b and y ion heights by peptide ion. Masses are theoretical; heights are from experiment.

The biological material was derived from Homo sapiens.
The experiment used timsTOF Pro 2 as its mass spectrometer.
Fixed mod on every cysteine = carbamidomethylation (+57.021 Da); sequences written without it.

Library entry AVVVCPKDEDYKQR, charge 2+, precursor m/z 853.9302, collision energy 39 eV
270.18 | 51% b3
303.18 | 100% y2
369.25 | 64% b4
529.28 | 60% b5
594.34 | 53% y4
754.43 | 79% b7
838.41 | 41% y6
869.45 | 62% b8
953.43 | 32% y7
998.50 | 55% b9
1081.53 | 32% y8
1113.52 | 15% b10
1178.58 | 62% y9
1338.61 | 66% y10
1404.68 | 82% b12
1437.68 | 14% y11

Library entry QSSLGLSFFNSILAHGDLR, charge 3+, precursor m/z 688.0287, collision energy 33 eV
288.20 | 100% y2
460.25 | 33% y4
473.24 | 83% b5
621.83 | 54% y11 2+
668.35 | 99% y6
673.35 | 14% b7
738.88 | 59% y13 2+
781.43 | 31% y7
795.43 | 40% y14 2+
823.94 | 69% y15 2+
894.52 | 16% y8
967.51 | 33% y18 2+
1095.59 | 17% y10

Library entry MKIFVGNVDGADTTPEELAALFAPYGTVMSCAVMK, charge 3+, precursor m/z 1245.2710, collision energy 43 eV
373.23 | 92% b3
377.22 | 54% y3
520.30 | 42% b4
608.29 | 15% y5
672.31 | 28% y12 2+
695.32 | 14% y6
707.83 | 16% y13 2+
781.36 | 62% y14 2+
826.36 | 30% y7
837.91 | 35% y15 2+
994.99 | 34% b19 2+
1004.52 | 35% b9
1026.48 | 34% y9
1030.50 | 57% b20 2+
1083.50 | 53% y10
1087.05 | 43% b21 2+
1132.58 | 19% b11
1143.05 | 34% y21 2+
1160.58 | 100% b22 2+
1196.10 | 95% b23 2+
1246.56 | 47% y11
1326.16 | 14% b25 2+
1343.62 | 50% y12
1354.67 | 50% b26 2+
1405.19 | 77% b27 2+
1414.65 | 59% y13
1454.73 | 32% b28 2+
1561.72 | 57% y14
1563.76 | 34% b30 2+
1679.30 | 65% b32 2+

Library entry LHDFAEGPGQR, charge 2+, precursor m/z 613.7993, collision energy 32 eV
251.15 | 58% b2
366.18 | 62% b3
457.25 | 22% y4
513.25 | 10% b4
514.27 | 100% y5
584.28 | 30% b5
643.32 | 53% y6
713.33 | 29% b6
714.35 | 12% y7
770.35 | 12% b7
861.42 | 98% y8
976.45 | 36% y9

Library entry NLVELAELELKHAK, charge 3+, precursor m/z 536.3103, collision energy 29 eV
355.21 | 65% y3
484.28 | 98% y8 2+
519.80 | 100% y9 2+
576.34 | 51% y10 2+
596.39 | 78% y5
640.86 | 20% y11 2+
725.43 | 47% y6
838.51 | 43% y7
967.56 | 22% y8
1038.59 | 51% y9

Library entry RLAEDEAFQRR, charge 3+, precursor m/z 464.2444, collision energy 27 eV
303.68 | 3% y4 2+
331.22 | 12% y2
339.20 | 20% y5 2+
341.23 | 3% b3
393.19 | 20% b7 2+
403.72 | 48% y6 2+
459.28 | 13% y3
461.23 | 19% y7 2+
466.73 | 32% b8 2+
470.27 | 41% b4
525.75 | 13% y8 2+
561.27 | 35% y9 2+
585.30 | 100% b5
606.35 | 13% y4
608.81 | 3% b10 2+
617.81 | 41% y10 2+
677.38 | 9% y5
714.34 | 46% b6
785.38 | 18% b7
932.45 | 7% b8
1060.51 | 10% b9

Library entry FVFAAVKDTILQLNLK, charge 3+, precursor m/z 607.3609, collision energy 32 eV
247.14 | 45% b2
260.20 | 79% y2
374.24 | 38% y3
394.21 | 75% b3
465.25 | 25% b4
487.32 | 11% y4
529.32 | 13% y9 2+
593.36 | 28% y10 2+
615.38 | 31% y5
642.90 | 26% y11 2+
678.42 | 23% y12 2+
713.94 | 23% y13 2+
728.47 | 100% y6
787.47 | 39% y14 2+
841.55 | 29% y7
942.60 | 26% y8
1057.63 | 35% y9
1185.72 | 45% y10
1284.79 | 27% y11

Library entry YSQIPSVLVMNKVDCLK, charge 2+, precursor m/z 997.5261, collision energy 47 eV
379.16 | 100% b3
420.23 | 82% y3
492.25 | 58% b4
535.25 | 18% y4
634.32 | 35% y5
762.42 | 93% y6
775.40 | 47% b7
888.48 | 18% b8
1007.50 | 18% y8
1106.57 | 62% y9
1219.65 | 73% y10
1502.81 | 20% y13
1574.82 | 88% b14
1615.89 | 73% y14

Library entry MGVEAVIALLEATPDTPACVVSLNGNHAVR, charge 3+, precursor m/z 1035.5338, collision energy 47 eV
327.18 | 51% y6 2+
384.20 | 52% y7 2+
488.22 | 59% b5
587.29 | 54% b6
700.37 | 44% b7
747.39 | 12% y14 2+
771.41 | 33% b8
884.49 | 28% b9
903.95 | 100% y17 2+
954.47 | 30% y18 2+
997.58 | 30% b10
1054.51 | 24% y20 2+
1066.58 | 38% y10
1111.06 | 28% y21 2+
1167.60 | 12% y22 2+
1203.12 | 32% y23 2+
1259.66 | 57% y24 2+
1409.23 | 28% y27 2+

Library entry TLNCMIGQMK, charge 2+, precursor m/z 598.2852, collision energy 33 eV
278.15 | 51% y2
329.18 | 100% b3
463.23 | 80% y4
576.32 | 71% y5
707.36 | 40% y6
867.39 | 88% y7
981.43 | 62% y8

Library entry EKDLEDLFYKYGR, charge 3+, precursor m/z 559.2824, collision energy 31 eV
343.68 | 30% y5 2+
395.20 | 100% y3
417.22 | 16% y6 2+
473.76 | 43% y7 2+
523.30 | 45% y4
531.27 | 24% y8 2+
595.80 | 28% y9 2+
652.34 | 7% y10 2+
686.36 | 89% y5
709.85 | 33% y11 2+
722.85 | 24% b11 2+
833.43 | 28% y6
946.51 | 15% y7
1061.54 | 32% y8
1190.58 | 7% y9

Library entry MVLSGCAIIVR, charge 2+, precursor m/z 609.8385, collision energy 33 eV
231.12 | 49% b2
274.19 | 12% y2
387.27 | 5% y3
431.23 | 7% b4
500.36 | 13% y4
571.39 | 45% y5
731.42 | 31% y6
788.44 | 55% y7
875.48 | 100% y8
988.56 | 52% y9
1087.63 | 11% y10

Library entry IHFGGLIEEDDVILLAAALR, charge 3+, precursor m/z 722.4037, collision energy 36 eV
251.15 | 75% b2
398.22 | 21% b3
430.28 | 77% y4
434.24 | 54% b8 2+
501.31 | 59% y5
613.79 | 55% b11 2+
614.40 | 60% y6
625.35 | 29% b6
663.32 | 30% b12 2+
719.86 | 31% b13 2+
727.48 | 100% y7
738.43 | 59% b7
840.57 | 22% y8
867.47 | 27% b8
868.47 | 11% b16 2+
939.63 | 21% y9
996.51 | 29% b9
1226.57 | 10% b11
1325.64 | 36% b12

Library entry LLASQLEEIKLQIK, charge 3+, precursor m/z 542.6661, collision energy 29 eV
260.20 | 75% y2
388.26 | 42% y3
501.34 | 77% y4
557.35 | 60% y9 2+
621.38 | 86% y10 2+
626.39 | 17% b6
629.43 | 51% y5
664.89 | 100% y11 2+
700.41 | 71% y12 2+
742.52 | 72% y6
1000.60 | 83% y8
1113.69 | 40% y9